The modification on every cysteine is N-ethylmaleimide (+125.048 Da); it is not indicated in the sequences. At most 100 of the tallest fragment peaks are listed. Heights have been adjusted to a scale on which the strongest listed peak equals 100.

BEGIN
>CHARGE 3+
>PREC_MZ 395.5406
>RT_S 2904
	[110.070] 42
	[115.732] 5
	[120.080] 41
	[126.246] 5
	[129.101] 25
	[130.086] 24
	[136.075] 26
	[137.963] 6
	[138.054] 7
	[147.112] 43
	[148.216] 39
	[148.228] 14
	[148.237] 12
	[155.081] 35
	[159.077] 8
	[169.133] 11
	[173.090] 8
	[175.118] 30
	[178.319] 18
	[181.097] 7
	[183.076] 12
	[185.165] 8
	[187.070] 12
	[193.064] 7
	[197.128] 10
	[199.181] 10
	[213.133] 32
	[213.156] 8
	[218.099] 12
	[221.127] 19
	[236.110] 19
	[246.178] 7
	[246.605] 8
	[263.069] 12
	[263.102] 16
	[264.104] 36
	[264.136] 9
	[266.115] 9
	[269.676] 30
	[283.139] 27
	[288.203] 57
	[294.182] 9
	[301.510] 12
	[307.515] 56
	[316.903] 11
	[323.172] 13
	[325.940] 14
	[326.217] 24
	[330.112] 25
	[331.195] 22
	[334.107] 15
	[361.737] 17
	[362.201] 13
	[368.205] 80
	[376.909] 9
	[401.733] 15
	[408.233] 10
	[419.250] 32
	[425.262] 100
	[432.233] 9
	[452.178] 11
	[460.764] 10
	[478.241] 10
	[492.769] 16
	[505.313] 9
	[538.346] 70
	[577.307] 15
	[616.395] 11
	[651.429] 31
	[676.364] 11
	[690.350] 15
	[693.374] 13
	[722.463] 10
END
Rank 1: EAM(ox)DALLHLR (confidence 0.99)
Mods: oxidation on M3
Precursor mass error: -1.7 ppm
Bonds covered: 8 of 9
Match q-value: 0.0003
Residues whose order the peaks leave open: E1-A2
Labelled peaks: y1 (175.12), y2 (288.20), y3 (425.26), y3++ (213.13), y4 (538.35), y4++ (269.68), y5 (651.43), y5++ (326.22), y6 (722.46), y6++ (361.74), y7++ (419.25), y8++ (492.77), y3-NH3 (408.23), b2-H2O (183.08), b3-H2O (330.11), a2 (173.09), internal-AM(ox)D (334.11), immonium H (110.07)

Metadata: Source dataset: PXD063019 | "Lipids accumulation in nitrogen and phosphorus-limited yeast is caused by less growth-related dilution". The study's record names Yarrowia lipolytica and Rhodotorula toruloides. Digestion enzyme: trypsin. The method of fragmentation was HCD.